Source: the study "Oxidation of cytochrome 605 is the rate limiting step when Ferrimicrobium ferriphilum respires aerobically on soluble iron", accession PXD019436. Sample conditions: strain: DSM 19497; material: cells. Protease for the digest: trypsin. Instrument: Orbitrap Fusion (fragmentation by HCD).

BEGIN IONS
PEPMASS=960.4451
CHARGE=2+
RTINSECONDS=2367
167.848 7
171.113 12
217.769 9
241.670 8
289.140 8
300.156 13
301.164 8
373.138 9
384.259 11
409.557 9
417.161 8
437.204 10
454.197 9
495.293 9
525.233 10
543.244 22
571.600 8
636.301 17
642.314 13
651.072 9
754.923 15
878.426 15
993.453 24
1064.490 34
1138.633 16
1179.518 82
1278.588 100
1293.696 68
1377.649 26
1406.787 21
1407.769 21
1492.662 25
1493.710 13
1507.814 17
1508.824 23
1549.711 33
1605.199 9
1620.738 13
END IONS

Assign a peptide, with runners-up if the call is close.
AVEAGDVVDADELAQMMR
Conf.: firm, 99%
Other contenders: none found

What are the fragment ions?
y11 at 1278.588, y10 at 1179.518, y9 at 1064.490, y14 at 1549.711, y12 at 1377.649, y13 at 1492.662, y8 at 993.453, b6 at 543.244, y5 at 636.301, y7 at 878.426, b7 at 642.314, b3 at 300.156, y15 at 1620.738, b2 at 171.113, y3 at 437.204, b6-H2O at 525.233, int(EAGD) at 373.138

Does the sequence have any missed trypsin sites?
None were missed.

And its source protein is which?
Antitoxin (relB, A0A0D8FWT9), residues 70 to 87.

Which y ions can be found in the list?
y3, y5, y7, y8, y9, y10, y11, y12, y13, y14 and y15.

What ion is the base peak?
m/z 1278.588 is due to y11, that is, the last 11 residues (VDADELAQMMR), charge 1+.